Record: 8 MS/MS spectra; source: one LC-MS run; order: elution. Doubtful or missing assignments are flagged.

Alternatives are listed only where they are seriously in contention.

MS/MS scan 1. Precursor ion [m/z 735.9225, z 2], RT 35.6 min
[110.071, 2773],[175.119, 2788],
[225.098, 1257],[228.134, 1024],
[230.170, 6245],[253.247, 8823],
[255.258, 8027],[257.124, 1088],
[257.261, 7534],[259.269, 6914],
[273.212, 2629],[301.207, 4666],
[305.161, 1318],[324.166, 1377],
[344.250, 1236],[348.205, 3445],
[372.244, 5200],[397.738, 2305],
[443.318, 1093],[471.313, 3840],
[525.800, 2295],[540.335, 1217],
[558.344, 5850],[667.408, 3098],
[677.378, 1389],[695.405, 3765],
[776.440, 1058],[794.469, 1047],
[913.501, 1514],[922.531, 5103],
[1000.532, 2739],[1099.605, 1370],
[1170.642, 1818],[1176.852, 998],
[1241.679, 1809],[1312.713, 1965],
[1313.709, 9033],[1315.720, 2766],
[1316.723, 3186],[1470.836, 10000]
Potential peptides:
- (tmt)-AAVSHVQQVFR, probability 99%
Order not shown by the fragments: V9-F10
Fragment assignments: 110.071 -> H immonium; 175.119 -> y1; 225.098 -> int SH; 228.134 -> int VQ; 230.170 -> whole tag; 257.124 -> int QQ; 273.212 -> a1; 301.207 -> b1; 305.161 -> y2-NH3; 324.166 -> int VSH; 344.250 -> a2; 348.205 -> b5++; 372.244 -> b2; 397.738 -> b6++; 443.318 -> a3; 471.313 -> b3; 525.800 -> b8++; 540.335 -> b4-H2O; 558.344 -> b4; 667.408 -> a5; 677.378 -> y5; 695.405 -> b5; 776.440 -> y6; 794.469 -> b6; 913.501 -> y7; 922.531 -> b7; 1000.532 -> y8; 1099.605 -> y9; 1170.642 -> y10; 1470.836 -> precursor

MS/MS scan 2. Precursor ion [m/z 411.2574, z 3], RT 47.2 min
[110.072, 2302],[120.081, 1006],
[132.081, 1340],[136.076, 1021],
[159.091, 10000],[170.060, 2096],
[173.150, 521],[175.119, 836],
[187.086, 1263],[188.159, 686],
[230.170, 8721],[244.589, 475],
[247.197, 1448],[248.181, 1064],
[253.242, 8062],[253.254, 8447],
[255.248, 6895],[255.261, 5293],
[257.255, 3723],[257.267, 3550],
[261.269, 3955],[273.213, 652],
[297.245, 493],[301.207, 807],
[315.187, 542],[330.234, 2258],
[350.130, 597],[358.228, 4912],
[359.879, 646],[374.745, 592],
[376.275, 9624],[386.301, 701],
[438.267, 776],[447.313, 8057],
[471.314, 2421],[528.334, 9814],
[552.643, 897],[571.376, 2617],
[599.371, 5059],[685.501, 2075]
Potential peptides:
- (tmt)-QLGAWAK(tmt), probability 99%
Order not shown by the fragments: none
Fragment assignments: 159.091 -> W immonium; 230.170 -> whole tag; 330.234 -> a1; 358.228 -> b1; 376.275 -> y1; 447.313 -> y2; 471.314 -> b2; 528.334 -> b3; 571.376 -> a4; 599.371 -> b4

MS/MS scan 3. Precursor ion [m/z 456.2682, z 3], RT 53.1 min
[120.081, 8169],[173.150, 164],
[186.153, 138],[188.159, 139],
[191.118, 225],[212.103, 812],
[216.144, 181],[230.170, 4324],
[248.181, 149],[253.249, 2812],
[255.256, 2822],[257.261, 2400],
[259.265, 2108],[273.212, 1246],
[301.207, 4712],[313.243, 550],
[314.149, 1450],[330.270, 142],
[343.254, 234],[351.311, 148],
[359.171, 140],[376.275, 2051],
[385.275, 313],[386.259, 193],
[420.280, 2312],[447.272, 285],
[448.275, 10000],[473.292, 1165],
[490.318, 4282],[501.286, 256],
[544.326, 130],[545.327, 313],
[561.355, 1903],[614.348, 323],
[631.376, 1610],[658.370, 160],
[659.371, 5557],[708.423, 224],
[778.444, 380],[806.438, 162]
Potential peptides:
- (tmt)-AFPNFANK(tmt), probability 99%
Order not shown by the fragments: none
Fragment assignments: 120.081 -> F immonium; 212.103 -> int PN; 230.170 -> whole tag; 273.212 -> a1; 301.207 -> b1; 359.171 -> int FPN; 376.275 -> y1; 420.280 -> a2; 448.275 -> b2; 473.292 -> y2-NH3; 490.318 -> y2; 544.326 -> y3-NH3; 545.327 -> b3; 561.355 -> y3; 631.376 -> a4; 659.371 -> b4; 708.423 -> y4; 778.444 -> a5; 806.438 -> b5

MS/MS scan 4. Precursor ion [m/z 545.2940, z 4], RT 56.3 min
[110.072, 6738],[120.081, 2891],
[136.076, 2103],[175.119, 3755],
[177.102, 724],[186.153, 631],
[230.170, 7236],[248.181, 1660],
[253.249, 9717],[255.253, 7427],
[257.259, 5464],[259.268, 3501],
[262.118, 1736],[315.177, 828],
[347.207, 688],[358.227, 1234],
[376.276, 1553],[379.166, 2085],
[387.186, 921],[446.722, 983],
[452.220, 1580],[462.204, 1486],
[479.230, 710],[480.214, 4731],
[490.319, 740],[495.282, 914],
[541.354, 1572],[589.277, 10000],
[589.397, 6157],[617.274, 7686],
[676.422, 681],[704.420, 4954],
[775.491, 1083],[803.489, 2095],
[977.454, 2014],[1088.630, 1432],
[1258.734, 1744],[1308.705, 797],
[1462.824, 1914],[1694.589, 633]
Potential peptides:
- [+229.1629]-C[+45.9877]THVGFGLVLGDDGK[+229.1629]R, probability 90%
Fragment assignments: 110.072 -> H immonium; 120.081 -> F immonium; 175.119 -> y1; 230.170 -> whole tag; 262.118 -> int GFG; 379.166 -> b1; 387.186 -> b5++; 452.220 -> a2; 462.204 -> b2-H2O; 480.214 -> b2; 495.282 -> y7++; 589.277 -> a3; 589.397 -> y3; 617.274 -> b3; 704.420 -> y4; 977.454 -> b7; 1088.630 -> y8; 1258.734 -> y10; 1462.824 -> y12

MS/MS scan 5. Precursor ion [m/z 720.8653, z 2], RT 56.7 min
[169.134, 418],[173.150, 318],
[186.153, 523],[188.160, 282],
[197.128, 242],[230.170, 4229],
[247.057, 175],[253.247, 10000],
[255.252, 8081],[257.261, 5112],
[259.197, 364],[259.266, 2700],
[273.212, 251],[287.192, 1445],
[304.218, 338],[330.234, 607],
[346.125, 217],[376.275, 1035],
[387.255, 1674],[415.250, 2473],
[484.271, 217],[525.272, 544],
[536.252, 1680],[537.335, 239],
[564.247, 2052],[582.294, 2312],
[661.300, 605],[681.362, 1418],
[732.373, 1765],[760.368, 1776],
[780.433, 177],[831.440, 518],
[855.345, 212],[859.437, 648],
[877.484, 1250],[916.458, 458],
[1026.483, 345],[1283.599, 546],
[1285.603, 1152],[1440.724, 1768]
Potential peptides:
- [+229.1629]-GQC[+45.9877]PVVGC[+45.9877]K[+229.1629], probability 90%
Fragment assignments: 230.170 -> whole tag; 259.197 -> a1; 287.192 -> b1; 346.125 -> int C[+45.9877]PV; 376.275 -> y1; 387.255 -> a2; 415.250 -> b2; 525.272 -> y2; 536.252 -> a3; 564.247 -> b3; 582.294 -> y3; 661.300 -> b4; 681.362 -> y4; 732.373 -> a5; 760.368 -> b5; 780.433 -> y5; 831.440 -> a6; 859.437 -> b6; 877.484 -> y6; 916.458 -> b7; 1026.483 -> y7; 1440.724 -> precursor

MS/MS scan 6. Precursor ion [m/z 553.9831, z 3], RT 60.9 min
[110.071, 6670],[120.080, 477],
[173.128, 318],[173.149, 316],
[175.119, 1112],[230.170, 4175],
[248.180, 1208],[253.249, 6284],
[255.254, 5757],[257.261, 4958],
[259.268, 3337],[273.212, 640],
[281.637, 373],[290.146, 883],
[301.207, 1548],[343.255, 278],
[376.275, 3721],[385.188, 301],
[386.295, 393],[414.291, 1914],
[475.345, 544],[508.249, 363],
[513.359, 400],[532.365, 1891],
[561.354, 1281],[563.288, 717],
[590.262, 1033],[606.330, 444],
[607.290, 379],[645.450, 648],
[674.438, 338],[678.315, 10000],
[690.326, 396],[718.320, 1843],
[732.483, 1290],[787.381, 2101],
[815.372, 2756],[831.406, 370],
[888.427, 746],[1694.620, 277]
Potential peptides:
- [+229.1629]-AIC[+45.9877]DHLSLGVK[+229.1629], probability 90%
Fragment assignments: 110.071 -> H immonium; 230.170 -> whole tag; 273.212 -> a1; 301.207 -> b1; 376.275 -> y1; 386.295 -> a2; 414.291 -> b2; 475.345 -> y2; 508.249 -> b7++; 532.365 -> y3; 563.288 -> b3; 645.450 -> y4; 678.315 -> b4; 732.483 -> y5; 787.381 -> a5; 815.372 -> b5

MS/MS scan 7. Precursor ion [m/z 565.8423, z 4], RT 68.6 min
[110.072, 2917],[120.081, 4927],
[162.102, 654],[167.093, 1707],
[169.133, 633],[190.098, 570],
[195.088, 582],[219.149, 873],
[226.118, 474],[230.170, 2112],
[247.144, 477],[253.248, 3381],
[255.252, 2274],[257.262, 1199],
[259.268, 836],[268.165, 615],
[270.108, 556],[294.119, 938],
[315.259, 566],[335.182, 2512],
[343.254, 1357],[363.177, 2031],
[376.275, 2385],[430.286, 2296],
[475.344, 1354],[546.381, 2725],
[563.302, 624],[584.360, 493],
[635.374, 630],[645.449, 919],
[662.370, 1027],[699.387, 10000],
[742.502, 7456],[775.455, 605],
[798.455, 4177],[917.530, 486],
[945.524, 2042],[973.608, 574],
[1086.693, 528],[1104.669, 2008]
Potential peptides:
- (tmt)-GDTIK(tmt)LPAGTIAYLVNR, probability 60%
- (tmt)-HYHTIYK(tmt)EALAVK(tmt), probability 5%
More than one peptide fits the precursor and some of the fragments.
Fragment assignments (top candidate): 230.170 -> whole tag; 635.374 -> y12-H2O++; 973.608 -> b5; 1086.693 -> b6

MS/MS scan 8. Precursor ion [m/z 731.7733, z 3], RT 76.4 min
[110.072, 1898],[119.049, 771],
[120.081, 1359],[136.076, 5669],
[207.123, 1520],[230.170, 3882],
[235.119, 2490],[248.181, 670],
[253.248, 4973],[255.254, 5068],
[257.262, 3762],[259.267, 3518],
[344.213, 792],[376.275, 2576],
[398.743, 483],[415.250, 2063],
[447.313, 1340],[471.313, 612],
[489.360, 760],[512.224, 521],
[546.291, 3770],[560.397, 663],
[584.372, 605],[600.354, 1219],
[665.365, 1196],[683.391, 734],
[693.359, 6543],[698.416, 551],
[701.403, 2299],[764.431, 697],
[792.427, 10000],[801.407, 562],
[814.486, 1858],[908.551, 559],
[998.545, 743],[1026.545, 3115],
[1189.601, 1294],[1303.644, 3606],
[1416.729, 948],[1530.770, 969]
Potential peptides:
- (tmt)-GALETLVSALTPINHAK(tmt), probability 99%
Order not shown by the fragments: G1-L3, V7-T11, P12-I13
Fragment assignments: 110.072 -> H immonium; 230.170 -> whole tag; 376.275 -> y1; 447.313 -> y2; 471.313 -> b3; 584.372 -> y3; 600.354 -> b4; 683.391 -> b5-H2O; 698.416 -> y4; 701.403 -> b5; 814.486 -> b6; 908.551 -> y6

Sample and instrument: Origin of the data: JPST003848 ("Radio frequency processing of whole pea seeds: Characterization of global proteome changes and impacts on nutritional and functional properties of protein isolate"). Sample from Lathyrus oleraceus subsp. oleraceus. Conditions of this sample: material: seed protein isolate. Peptides were produced with trypsin as the protease. Acquired on Q Exactive.